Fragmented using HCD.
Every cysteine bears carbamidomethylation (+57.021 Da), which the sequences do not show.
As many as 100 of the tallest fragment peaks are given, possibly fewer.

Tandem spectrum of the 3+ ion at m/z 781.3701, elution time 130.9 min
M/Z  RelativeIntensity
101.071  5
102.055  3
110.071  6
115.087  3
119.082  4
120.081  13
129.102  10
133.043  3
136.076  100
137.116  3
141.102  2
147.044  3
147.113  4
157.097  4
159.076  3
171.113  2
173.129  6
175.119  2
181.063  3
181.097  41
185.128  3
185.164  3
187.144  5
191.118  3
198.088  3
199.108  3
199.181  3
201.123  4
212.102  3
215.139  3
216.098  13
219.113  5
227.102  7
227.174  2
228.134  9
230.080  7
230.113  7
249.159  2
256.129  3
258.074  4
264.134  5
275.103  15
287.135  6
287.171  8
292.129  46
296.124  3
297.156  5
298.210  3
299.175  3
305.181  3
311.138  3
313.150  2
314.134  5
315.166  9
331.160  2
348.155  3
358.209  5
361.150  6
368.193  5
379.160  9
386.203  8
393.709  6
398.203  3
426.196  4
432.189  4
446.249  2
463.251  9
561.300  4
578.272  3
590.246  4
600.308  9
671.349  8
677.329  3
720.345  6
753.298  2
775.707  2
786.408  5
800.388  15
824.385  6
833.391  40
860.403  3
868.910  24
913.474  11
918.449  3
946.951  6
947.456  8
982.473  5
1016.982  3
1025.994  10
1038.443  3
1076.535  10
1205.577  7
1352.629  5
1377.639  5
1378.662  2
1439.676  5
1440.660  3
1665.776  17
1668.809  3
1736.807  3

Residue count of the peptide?
Length: 22 residues.

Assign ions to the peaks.
147.113 = y1 +K, 305.181 = y3 +GT, 463.251 = y5 +GT, 600.308 = y6 +H, 671.349 = y7 +A, 800.388 = y8 +E, 913.474 = y9 +I, 1076.535 = y10 +Y, 1205.577 = y11 +E, 1352.629 = y12 +F, 1439.676 = y13 +S, 720.345 = y13++, 1665.776 = y15 +PE, 833.391 = y15++, 1736.807 = y16 +A, 868.910 = y16++, 918.449 = y17++ +V, 946.951 = y18++ +G, 982.473 = y19++ +A, 1025.994 = y20++ +S, 292.129 = b2 +YQ, 379.160 = b3 +S, 677.329 = b7, 129.102 = y1-H2O, 287.171 = y3-H2O, 824.385 = y15-H2O++, 860.403 = y16-NH3++, 1016.982 = y20-H2O++, 275.103 = b2-NH3, 361.150 = b3-H2O, 432.189 = b4-H2O, 264.134 = a2, 157.097 = internal-GV, 159.076 = internal-SA, 171.113 = internal-VA, 198.088 = internal-QS-H2O, 199.108 = internal-PE-CO, 216.098 = internal-QS, 227.102 = internal-PE, 228.134 = internal-AGV, 287.135 = internal-QSA, 296.124 = internal-PES-H2O, 314.134 = internal-PES, 315.166 = internal-SAGV, 590.246 = internal-PESFE, 101.071 = imm. Q, 102.055 = imm. E, 110.071 = imm. H, 120.081 = imm. F, 136.076 = imm. Y, 947.456 = y18++ M+1

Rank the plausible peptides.
YQSAGVAPESFEYIEAHGTGTK - 0.99